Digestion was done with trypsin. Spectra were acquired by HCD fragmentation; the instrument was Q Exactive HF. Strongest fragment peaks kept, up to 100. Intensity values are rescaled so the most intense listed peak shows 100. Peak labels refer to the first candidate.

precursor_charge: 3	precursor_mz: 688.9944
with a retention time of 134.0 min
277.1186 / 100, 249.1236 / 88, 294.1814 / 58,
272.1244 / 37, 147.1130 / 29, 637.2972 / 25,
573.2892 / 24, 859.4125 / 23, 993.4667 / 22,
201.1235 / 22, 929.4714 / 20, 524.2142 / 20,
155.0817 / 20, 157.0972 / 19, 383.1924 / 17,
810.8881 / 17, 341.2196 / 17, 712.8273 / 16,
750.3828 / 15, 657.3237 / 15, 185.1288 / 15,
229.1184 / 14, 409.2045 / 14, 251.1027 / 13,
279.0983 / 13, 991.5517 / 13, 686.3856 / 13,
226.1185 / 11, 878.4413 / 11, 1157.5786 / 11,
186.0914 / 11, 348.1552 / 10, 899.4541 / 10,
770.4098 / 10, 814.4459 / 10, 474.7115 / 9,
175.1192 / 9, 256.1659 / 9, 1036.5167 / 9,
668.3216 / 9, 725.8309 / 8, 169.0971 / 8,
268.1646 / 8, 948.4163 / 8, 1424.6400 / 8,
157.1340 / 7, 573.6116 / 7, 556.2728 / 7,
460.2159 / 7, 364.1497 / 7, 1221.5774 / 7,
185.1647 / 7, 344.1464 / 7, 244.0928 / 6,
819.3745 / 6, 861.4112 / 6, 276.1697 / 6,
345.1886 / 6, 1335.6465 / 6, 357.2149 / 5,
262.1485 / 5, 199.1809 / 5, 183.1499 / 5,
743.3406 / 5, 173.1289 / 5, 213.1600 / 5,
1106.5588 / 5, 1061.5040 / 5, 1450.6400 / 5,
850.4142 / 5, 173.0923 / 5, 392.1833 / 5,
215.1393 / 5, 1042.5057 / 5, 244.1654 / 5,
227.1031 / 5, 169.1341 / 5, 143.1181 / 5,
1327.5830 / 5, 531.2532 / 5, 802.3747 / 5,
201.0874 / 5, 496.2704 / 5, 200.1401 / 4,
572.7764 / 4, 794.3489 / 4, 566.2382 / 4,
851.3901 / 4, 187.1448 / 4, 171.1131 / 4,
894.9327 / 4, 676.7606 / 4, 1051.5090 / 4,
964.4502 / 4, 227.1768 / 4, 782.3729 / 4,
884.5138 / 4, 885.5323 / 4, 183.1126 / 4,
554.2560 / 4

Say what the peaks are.
y_1	147.11
int(APG)	226.12
a_2	249.12
int(PGL)	268.16
y_2-H2O	276.17
b_2	277.12
y_2	294.18
b_3	348.16
int(TFD)	364.15
int(PGLD)	383.19
y_3-NH3	392.18
y_3	409.20
int(PGLDGN)	554.26
y_4	556.27
y_5	657.32
y_11(2+)	668.32
y_12(2+)	725.83
y_6	770.41
y_13(2+)	782.37
y_14-NH3(2+)	802.37
y_14(2+)	810.89
y_15-H2O(2+)	850.41
y_15(2+)	859.41
y_16(2+)	894.93
y_7	899.45
y_8	1036.52
y_11	1335.65

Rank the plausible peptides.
{"FEAPGLDGNQHEITFDFK": "very strong, 99%"}
Apparently also in the isolation window: GVDLDQLLDM(ox)SR (2+), giving b_2 157.10, y_1 175.12, b_3 272.12, y_4 524.21, y_5 637.30, y_6 750.38, y_7 878.44, y_8 993.47, y_9 1106.56, y_10 1221.58